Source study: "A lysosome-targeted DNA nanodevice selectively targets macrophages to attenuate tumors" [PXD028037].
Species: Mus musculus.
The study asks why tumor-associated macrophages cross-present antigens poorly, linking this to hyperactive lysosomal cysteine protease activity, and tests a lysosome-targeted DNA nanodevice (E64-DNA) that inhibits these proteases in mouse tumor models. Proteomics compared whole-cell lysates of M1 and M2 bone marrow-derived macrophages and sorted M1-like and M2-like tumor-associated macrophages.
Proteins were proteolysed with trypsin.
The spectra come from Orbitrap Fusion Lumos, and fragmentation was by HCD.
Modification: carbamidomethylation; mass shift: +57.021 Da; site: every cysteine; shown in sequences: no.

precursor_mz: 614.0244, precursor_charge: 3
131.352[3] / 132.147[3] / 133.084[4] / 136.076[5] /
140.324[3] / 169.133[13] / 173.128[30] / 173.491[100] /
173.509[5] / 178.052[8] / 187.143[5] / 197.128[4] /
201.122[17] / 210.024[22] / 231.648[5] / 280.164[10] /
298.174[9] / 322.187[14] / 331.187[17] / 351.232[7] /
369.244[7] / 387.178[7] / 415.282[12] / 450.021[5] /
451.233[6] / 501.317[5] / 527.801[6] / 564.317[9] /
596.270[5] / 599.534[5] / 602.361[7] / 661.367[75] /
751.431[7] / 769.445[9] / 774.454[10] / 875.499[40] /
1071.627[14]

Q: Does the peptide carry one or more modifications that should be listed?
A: No, nothing to report.

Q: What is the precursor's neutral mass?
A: It comes to 1839.051 Da, via (m/z − 1.00728) × 3.

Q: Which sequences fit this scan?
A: TVVGILGEPVTLPLEFR [confident]

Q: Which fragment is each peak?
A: {"322.19": "y2", "451.23": "y3", "564.32": "y4", "661.37": "y5", "331.19": "y5 2+", "774.45": "y6", "875.50": "y7", "1071.63": "y9", "201.12": "b2", "769.45": "b8", "527.80": "y9-NH3 2+", "751.43": "b8-H2O", "173.13": "a2", "169.13": "int(PV-CO)", "197.13": "int(PV)", "280.16": "int(PVT-H2O)", "298.17": "int(PVT)"}

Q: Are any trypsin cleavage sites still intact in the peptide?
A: Missed sites: 0.